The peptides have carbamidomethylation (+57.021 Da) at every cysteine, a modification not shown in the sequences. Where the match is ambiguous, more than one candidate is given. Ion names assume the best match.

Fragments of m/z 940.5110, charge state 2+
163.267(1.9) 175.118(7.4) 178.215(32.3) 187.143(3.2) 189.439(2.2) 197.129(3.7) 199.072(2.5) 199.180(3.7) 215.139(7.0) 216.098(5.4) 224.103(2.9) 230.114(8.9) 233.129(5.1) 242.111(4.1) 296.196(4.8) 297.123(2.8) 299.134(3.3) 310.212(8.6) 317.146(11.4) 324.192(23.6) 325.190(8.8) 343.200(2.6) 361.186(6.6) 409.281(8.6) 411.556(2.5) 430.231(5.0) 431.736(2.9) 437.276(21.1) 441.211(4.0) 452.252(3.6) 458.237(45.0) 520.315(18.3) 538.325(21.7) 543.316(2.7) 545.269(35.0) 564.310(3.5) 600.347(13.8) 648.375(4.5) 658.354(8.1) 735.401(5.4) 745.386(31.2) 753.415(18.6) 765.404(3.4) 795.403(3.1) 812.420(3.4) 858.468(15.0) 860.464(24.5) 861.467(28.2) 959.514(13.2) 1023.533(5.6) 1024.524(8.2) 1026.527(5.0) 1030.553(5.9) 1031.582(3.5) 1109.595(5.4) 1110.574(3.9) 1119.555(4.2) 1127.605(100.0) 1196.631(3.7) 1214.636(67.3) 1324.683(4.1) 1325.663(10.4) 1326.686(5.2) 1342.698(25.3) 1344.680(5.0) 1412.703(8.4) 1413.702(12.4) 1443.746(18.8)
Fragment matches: 175.118: y1, 187.143: int(LT-CO), 197.129: int(LT-H2O), 215.139: int(LT), 216.098: int(QS), 230.114: int(TQ), 296.196: a3, 299.134: int(TQS-H2O), 317.146: int(TQS), 324.192: b3, 325.190: int(LTQ-H2O), 343.200: int(LTQ), 361.186: y3, 409.281: a4, 430.231: int(LTQS), 437.276: b4, 441.211: y4-NH3, 458.237: y4, 520.315: b5-H2O, 538.325: b5, 545.269: y5, 564.310: y11++, 648.375: b6-H2O, 658.354: y6, 735.401: b7-H2O, 745.386: y7, 753.415: b7, 858.468: y8, 959.514: y9, 1030.553: y10, 1109.595: y11-H2O, 1110.574: y11-NH3, 1127.605: y11, 1196.631: y12-H2O, 1214.636: y12, 1324.683: y13-H2O, 1325.663: y13-NH3, 1342.698: y13, 1443.746: y14
Peptide: (pyro)-QVILTQSPATLSLSPGER
Est. probability: 0.99
Calculated monoisotopic mass: 1879.0051 Da
Share of listed intensity explained: 74%
Backbone bonds with an ion: 14 of 17
Neutral mass: 1879.007 Da
Order not fixed by the main ion series: Q1-I3, G16-E17

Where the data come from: The sample comes from Macaca mulatta. Sample conditions: material: depleted plasma; health: cortical injury of primary motor cortex; time: 14 days after injury (before second infusion). Protein cleavage by trypsin. Instrument: Orbitrap Fusion Lumos, HCD.